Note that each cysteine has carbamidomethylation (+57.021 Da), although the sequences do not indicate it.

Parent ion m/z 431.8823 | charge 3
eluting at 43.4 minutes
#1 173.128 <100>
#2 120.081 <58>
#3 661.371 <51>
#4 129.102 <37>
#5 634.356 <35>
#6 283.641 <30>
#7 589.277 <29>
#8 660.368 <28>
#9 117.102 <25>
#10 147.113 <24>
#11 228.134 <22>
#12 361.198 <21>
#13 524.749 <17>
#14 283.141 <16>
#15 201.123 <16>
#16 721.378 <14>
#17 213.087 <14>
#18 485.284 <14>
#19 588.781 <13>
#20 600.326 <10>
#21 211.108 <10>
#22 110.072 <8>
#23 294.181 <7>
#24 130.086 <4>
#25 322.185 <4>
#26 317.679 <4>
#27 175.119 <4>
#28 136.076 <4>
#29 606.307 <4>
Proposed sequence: VQETDSPDKFK (very high)
Elemental formula: C56H88N14O21
Calculated monoisotopic mass: 1292.6248 Da
Precursor mass error: +0.2 ppm
Explained intensity: 48%
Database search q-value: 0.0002
Source protein: Large ribosomal subunit assembly factor BipA (typA, Q88CY5)
Residues: 347-357
Peak assignments: 120.081 imm F; 129.102 y1-H2O; 634.356 y5; 589.277 y10-NH3++; 147.113 y1; 228.134 b2; 361.198 y6++; 524.749 y9-H2O++; 213.087 int PD; 588.781 y10-H2O++; 211.108 b2-NH3; 294.181 y2; 130.086 y1-NH3; 317.679 y5++

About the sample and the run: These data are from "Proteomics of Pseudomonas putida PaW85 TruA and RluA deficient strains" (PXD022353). The sample under study is from Pseudomonas putida KT2440. The study asks how loss of the tRNA pseudouridine synthases TruA or RluA changes the proteome of Pseudomonas putida, in relation to an elevated mutation frequency. Wild-type, truA deletion and rluA deletion strains were grown in three independent cultures each to mid-log phase and compared by label-free whole-cell proteomics. Recorded for this sample: strain: PaW85 (KT2440 isogenic); material: whole cells; genotype: rluA deletion; medium: M9 glucose + casamino acids; time: mid-log phase. Proteins were digested with trypsin. Measurements were performed with LTQ Orbitrap XL as the instrument.